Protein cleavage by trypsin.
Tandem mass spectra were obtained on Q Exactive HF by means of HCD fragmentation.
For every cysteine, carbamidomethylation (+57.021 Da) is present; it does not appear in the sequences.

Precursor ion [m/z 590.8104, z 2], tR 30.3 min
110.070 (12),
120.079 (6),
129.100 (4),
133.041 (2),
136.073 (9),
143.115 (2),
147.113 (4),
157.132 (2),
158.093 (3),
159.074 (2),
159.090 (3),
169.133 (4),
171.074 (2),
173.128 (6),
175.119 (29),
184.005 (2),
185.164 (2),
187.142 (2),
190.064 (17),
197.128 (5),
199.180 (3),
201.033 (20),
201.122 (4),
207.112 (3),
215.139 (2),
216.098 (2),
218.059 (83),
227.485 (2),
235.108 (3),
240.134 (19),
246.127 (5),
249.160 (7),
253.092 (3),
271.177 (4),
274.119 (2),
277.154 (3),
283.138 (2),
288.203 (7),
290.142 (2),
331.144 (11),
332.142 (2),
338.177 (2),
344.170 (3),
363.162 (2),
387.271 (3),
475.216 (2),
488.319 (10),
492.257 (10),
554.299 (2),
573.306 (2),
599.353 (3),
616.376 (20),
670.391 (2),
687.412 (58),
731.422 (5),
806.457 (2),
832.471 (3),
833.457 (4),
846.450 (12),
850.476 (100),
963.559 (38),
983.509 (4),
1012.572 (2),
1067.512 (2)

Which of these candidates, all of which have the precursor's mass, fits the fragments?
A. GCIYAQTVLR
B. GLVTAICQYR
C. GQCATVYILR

(A)
Matches among the b and y ions: 10 for A, 2 for B and 2 for C.

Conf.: almost certain, 99%
Peak annotations:
175.119 → y1
288.203 → y2
387.271 → y3
488.319 → y4
616.376 → y5
687.412 → y6
850.476 → y7
963.559 → y8
218.059 → b2
331.144 → b3
158.093 → y1-NH3
271.177 → y2-NH3
599.353 → y5-NH3
670.391 → y6-NH3
832.471 → y7-H2O
833.457 → y7-NH3
190.064 → a2
173.128 → int TV-CO
201.122 → int TV
207.112 → int YA-CO
235.108 → int YA
246.127 → int CI-CO
249.160 → int IY-CO
274.119 → int CI
277.154 → int IY
136.073 → Y immonium